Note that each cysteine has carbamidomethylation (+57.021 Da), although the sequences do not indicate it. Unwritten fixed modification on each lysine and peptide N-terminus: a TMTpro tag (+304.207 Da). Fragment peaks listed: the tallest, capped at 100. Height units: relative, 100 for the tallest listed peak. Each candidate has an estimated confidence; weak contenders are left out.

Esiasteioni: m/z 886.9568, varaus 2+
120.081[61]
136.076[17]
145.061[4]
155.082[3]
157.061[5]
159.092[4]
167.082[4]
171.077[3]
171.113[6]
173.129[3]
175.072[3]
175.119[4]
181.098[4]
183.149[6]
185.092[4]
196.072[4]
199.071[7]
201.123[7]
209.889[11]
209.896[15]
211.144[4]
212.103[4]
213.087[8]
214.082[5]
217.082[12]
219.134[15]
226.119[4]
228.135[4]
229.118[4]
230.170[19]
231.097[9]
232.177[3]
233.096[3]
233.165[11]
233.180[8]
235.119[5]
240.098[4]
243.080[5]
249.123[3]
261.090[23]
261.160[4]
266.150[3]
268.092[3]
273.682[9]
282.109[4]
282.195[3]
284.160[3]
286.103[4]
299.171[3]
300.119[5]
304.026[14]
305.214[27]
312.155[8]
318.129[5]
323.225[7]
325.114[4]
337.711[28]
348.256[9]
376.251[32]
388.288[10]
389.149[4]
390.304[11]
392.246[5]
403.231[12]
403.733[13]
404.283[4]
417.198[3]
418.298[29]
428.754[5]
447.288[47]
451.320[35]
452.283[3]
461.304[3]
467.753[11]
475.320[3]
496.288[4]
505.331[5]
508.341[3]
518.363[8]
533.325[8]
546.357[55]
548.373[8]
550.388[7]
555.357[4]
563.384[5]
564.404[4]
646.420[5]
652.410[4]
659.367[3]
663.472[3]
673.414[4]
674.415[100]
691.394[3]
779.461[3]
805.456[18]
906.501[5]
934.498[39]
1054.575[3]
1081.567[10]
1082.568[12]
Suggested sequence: AAVQMEFLGSSETV
Conf.: 99%
Modifications: only the fixed ones
Monoisotopic mass: 1771.8987 Da
Mass error: +0.2 ppm
Explained intensity: 46%
Taxon: Rattus norvegicus
Marked peaks:
  120.081 immonium F
  201.123 y2-H2O
  219.134 y2
  299.171 internal-AVQ
  300.119 internal-SET-H2O
  305.214 cleaved tag
  318.129 internal-SET
  348.256 a1
  376.251 b1
  389.149 internal-QME
  417.198 y4-H2O
  447.288 b2
  518.363 a3
  546.357 b3
  646.420 a4
  674.415 b4
  805.456 b5
  906.501 a6
  934.498 b6
  1081.567 b7
  1082.568 b7 iso1

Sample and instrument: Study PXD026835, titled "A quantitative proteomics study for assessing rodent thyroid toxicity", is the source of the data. Sample organism: Rattus norvegicus. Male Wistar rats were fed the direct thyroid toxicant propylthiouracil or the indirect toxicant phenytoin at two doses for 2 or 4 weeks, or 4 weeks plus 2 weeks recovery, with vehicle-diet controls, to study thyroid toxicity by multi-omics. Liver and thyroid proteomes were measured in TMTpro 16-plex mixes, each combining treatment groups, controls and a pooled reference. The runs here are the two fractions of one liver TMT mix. Conditions of this sample: strain: Wistar (RjHan:WI), male; material: liver; fraction: 1. The peptides come from proteins digested with trypsin. Instrument used: Q Exactive HF. Fragmentation used: HCD.